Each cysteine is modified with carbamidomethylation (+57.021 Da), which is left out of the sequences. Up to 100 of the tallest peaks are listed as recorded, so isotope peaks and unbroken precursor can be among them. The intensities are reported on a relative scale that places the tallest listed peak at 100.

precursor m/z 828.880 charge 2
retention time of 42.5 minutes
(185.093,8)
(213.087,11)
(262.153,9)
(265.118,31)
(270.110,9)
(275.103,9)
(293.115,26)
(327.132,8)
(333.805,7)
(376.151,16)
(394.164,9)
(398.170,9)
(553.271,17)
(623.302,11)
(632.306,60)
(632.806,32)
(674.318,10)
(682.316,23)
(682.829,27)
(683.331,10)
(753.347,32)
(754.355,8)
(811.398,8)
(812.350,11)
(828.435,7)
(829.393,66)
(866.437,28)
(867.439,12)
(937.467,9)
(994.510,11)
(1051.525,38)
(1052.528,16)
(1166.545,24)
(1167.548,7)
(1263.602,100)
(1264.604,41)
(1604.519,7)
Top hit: EYTPDGGALAEQYSR
Confidence in the match: 99%
Mods: none | Theoretical neutral mass: 1655.7427 Da | Explained intensity: 86% | Taxon: Aspergillus oryzae | Observed mass: 1655.745 Da | Residues the ladder does not order: E1-Y2, Q12-Y13, S14-R15
Assigned peaks:
262.153 y2
553.271 y4
682.316 y5
753.347 y6
866.437 y7
937.467 y8
994.510 y9
1051.525 y10
1166.545 y11
1263.602 y12
632.306 y12++
682.829 y13++
293.115 b2
394.164 b3
623.302 y12-H2O++
674.318 y13-NH3++
275.103 b2-H2O
376.151 b3-H2O
265.118 a2
185.093 int. PD-CO
213.087 int. PD
270.110 int. PDG
327.132 int. PDGG
398.170 int. PDGGA
632.806 y12++ iso1
683.331 y13++ iso1
754.355 y6 iso1
867.439 y7 iso1
1052.528 y10 iso1
1167.548 y11 iso1
1264.604 y12 iso1

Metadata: Species in the dataset: Lathyrus oleraceus and Aspergillus oryzae RIB40. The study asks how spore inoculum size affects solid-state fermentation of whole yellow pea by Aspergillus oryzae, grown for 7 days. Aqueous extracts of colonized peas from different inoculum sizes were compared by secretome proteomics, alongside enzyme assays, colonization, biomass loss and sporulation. Sample conditions: material: aqueous extract of colonized pea; time: 7 days; medium: whole yellow pea (solid-state fermentation). Proteins were proteolysed with trypsin. These spectra were measured on Orbitrap Exploris 480.